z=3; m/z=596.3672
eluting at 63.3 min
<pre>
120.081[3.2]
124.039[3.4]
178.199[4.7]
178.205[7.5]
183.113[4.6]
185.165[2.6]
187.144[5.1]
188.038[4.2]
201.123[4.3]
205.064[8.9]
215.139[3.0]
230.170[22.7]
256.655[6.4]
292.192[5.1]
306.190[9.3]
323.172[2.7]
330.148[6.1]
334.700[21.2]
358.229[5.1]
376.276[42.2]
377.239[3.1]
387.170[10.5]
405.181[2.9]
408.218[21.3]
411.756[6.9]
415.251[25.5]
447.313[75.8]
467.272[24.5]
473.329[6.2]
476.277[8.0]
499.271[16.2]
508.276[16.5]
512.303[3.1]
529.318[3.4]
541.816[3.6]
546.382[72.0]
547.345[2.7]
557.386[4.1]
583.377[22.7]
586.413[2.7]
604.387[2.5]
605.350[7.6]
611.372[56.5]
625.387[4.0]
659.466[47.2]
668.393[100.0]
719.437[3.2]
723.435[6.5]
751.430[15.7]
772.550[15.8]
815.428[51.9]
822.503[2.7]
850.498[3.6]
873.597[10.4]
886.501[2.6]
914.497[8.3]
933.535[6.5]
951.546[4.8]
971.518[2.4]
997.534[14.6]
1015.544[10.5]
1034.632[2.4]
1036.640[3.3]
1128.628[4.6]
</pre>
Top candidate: [TMT6plex]-GAGPVGM[Oxidation]VTLLVAK[TMT6plex] - firm, 99%
Molecular formula: C75[13C]8H145N17[15N]2O21S
Calculated monoisotopic mass: 1786.0792 Da
Cleavages seen: 12 of 13
Precursor neutral mass: 1786.080 Da
Termini: one end was not made by the enzyme
Fragment ions: 183.113 = int(VT-H2O); 187.144 = int(TL-CO); 201.123 = int(VT); 205.064 = int(GM[Oxidation]); 215.139 = int(TL); 230.170 = cleaved tag; 358.229 = b2; 376.276 = y1; 405.181 = int(GM[Oxidation]VT); 415.251 = b3; 447.313 = y2; 512.303 = b4; 546.382 = y3; 583.377 = a5; 611.372 = b5; 659.466 = y4; 668.393 = b6; 751.430 = b7-CH4SO; 772.550 = y5; 815.428 = b7; 850.498 = b8-CH4SO; 873.597 = y6; 886.501 = a8; 914.497 = b8; 951.546 = b9-CH4SO; 997.534 = b9-H2O; 1015.544 = b9; 1128.628 = b10

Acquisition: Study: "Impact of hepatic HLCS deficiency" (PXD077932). Sample organism: Mus musculus. Conditions of this sample: run type: fraction series; material: liver; genotype: Hlcs floxed; time: 24 h fasted; tmt mix: eGFP-injected control and iCre-injected Hlcs liver knockout; fraction: 12. Protease: trypsin. Data were collected with HCD fragmentation on Orbitrap Fusion Lumos.